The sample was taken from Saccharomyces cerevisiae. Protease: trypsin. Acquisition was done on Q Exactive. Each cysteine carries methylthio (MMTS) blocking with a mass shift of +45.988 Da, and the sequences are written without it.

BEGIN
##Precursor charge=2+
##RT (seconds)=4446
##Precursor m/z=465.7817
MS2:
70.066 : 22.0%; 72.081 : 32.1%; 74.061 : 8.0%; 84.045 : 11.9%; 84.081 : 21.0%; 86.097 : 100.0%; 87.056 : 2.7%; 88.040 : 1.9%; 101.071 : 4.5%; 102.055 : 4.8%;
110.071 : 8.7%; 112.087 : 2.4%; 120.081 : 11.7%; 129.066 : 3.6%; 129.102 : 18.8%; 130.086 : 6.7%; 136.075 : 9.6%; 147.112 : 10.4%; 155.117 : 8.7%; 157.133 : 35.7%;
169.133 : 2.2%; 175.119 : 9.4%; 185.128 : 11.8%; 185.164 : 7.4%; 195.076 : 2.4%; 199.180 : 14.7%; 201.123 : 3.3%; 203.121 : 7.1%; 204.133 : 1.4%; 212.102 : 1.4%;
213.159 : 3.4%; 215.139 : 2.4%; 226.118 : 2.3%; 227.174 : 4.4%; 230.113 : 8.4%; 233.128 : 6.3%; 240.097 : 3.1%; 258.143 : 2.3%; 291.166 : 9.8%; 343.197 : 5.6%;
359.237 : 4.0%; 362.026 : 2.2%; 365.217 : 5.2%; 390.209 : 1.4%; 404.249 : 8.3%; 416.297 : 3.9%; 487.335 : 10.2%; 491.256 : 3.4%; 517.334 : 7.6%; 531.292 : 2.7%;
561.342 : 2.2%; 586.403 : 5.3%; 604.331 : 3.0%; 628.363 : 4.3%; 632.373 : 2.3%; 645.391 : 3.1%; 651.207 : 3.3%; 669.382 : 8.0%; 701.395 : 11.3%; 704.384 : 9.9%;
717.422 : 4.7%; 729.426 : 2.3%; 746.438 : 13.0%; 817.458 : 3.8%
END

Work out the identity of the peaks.
  147.112 y1
  204.133 y2
  291.166 y3
  404.249 y4
  517.334 y5
  645.391 y6
  746.438 y7
  185.128 b2
  129.102 y1-H2O
  130.086 y1-NH3
  628.363 y6-NH3
  157.133 a2
  258.143 internal ISG
  343.197 internal ITQ
  74.061 imm T
  84.045 imm Q-NH3
  84.081 imm K-NH3
  86.097 imm L/I
  101.071 imm Q

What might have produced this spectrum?
AITQIISGK (prob. 90%)

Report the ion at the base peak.
m/z 86.097 is assigned as imm L/I, that is, the immonium ion of leucine or isoleucine.

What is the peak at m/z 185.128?
m/z 185.128, ion b2, the first 2 residues (AI), charge 1+.

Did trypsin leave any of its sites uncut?
No missed sites.

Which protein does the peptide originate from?
ATP-dependent RNA helicase FAL1 (FAL1, Q12099), residues 53 to 61.